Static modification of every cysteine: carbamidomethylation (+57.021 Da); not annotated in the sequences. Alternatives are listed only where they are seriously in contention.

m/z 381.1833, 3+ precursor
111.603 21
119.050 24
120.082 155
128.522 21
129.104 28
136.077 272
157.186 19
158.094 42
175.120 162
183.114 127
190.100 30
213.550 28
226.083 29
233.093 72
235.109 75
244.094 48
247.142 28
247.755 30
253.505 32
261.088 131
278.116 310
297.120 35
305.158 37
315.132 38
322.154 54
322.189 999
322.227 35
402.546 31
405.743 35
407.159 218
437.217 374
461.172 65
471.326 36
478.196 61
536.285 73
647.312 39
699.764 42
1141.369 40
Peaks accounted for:
322.189  y_2
437.217  y_3
278.116  b_2
136.077  Imm-Y
407.159  b_3
175.120  y_1
120.082  Imm-F
261.088  b_2-NH3
536.285  y_4
461.172  b_4-NH3
478.196  b_4
244.094  internal NE
158.094  y_1-NH3
315.132  internal NEA
297.120  internal NEA-H2O
226.083  internal NE-H2O
Peptide candidates:
1. YNEAQVDFR, 99%
Modified residues: none | Formula: C50H72N14O17 | Error: +7.1 ppm | Explained intensity: 77% | Source protein: Syntaxin-3 (STX3, Q13277) | Protein's organism: Homo sapiens | Residues the ladder does not order: Y1-N2

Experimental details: Origin (species): Homo sapiens. Peptides were produced with trypsin as the protease. Fragmentation method: HCD.